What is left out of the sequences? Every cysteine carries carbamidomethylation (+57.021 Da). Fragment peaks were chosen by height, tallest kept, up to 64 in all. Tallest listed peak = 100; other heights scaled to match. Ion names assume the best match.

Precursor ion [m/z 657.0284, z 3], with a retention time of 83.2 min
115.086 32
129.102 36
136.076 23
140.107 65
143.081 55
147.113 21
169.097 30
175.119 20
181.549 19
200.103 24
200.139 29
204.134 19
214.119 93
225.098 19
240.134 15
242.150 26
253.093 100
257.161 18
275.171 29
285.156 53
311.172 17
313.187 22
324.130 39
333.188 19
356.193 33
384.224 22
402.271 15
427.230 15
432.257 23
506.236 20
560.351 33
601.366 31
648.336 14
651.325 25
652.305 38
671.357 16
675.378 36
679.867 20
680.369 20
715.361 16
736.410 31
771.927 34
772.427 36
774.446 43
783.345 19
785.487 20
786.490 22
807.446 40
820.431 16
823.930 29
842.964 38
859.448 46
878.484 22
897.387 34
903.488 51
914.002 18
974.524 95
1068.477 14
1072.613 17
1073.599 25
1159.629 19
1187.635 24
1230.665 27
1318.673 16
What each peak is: 147.11 = y(1); 204.13 = y(2); 275.17 = y(3); 1159.63 = y(11); 1230.67 = y(12); 679.87 = y(13)^2; 736.41 = y(14)^2; 771.93 = y(15)^2; 807.45 = y(16)^2; 842.96 = y(17)^2; 878.48 = y(18)^2; 914.00 = y(19)^2; 143.08 = b(2); 214.12 = b(3); 285.16 = b(4); 356.19 = b(5); 427.23 = b(6); 129.10 = y(1)-H2O; 257.16 = y(3)-H2O; 671.36 = y(13)-NH3^2; 115.09 = a(2); 242.15 = int. AAV; 313.19 = int. ALQ; 384.22 = int. QAK(+56.03); 680.37 = y(13)^2 13C; 772.43 = y(15)^2 13C
Candidate: AAAAAAALQAK(+56.03)SDEKAAVAGK - 0.45; else AAAAAAALQAKSDEK(+56.03)AAVAGK - 0.35; else another sequence or form - 0.20
The doubt is over which residue is modified.
Neutral mass: 1968.063 Da

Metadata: The study covers Escherichia coli and Homo sapiens. Sample details: strain: A549; material: cells; treatment: no fixation; dose: 1 mM labeling reagent; time: 30 min labeling; medium: Ham's F-12K with 10% FBS. Digested with trypsin. Run on Orbitrap Eclipse, fragmented with HCD.